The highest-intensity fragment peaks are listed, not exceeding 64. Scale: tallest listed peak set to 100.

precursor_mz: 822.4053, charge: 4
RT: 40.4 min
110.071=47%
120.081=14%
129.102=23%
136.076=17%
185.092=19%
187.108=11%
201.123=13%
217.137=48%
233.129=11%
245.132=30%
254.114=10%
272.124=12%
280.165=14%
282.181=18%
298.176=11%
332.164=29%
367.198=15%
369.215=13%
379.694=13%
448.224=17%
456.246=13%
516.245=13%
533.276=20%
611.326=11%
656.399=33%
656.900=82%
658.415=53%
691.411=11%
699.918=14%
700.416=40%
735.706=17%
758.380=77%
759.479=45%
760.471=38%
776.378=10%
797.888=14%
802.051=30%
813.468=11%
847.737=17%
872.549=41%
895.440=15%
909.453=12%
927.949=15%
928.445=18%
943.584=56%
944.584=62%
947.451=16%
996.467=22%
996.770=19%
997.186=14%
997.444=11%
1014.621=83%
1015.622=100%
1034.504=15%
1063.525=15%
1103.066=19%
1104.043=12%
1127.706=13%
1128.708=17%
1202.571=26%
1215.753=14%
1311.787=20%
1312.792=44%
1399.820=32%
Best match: VSLFDALHPLSDHPEWYVDGLHPTEQGAR
Confidence: 0.90
Elemental formula: C149H216N40O45
Calculated mass: 3285.5843 Da
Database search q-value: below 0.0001
From protein: Lipolytic protein G-D-S-L family (Amuc_0455, B2UNI1)
Taxon: Akkermansia muciniphila
Measured neutral mass: 3285.592 Da
Annotation: [(110.071, "imm(H)"), (120.081, "imm(F)"), (136.076, "imm(Y)"), (187.108, "b2"), (272.124, "internal VDG"), (280.165, "internal PLS-H2O"), (282.181, "b3-H2O"), (298.176, "internal PLS"), (379.694, "y7^2"), (448.224, "y8^2"), (533.276, "y10^2"), (758.380, "y7"), (802.051, "y21^3"), (847.737, "y22^3"), (895.440, "y8"), (927.949, "y16^2"), (928.445, "y16^2+i"), (947.451, "y25^3"), (996.467, "y17^2"), (1202.571, "y21^2")]

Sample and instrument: The biological source of the sample is Akkermansia muciniphila ATCC BAA-835. Conditions of this sample: strain: MucT (ATCC BAA-835); material: cells; medium: basal medium; treatment: vehicle control; time: 12 h. Digestion protease: trypsin. Spectra were recorded on Orbitrap Exploris 480 using HCD fragmentation.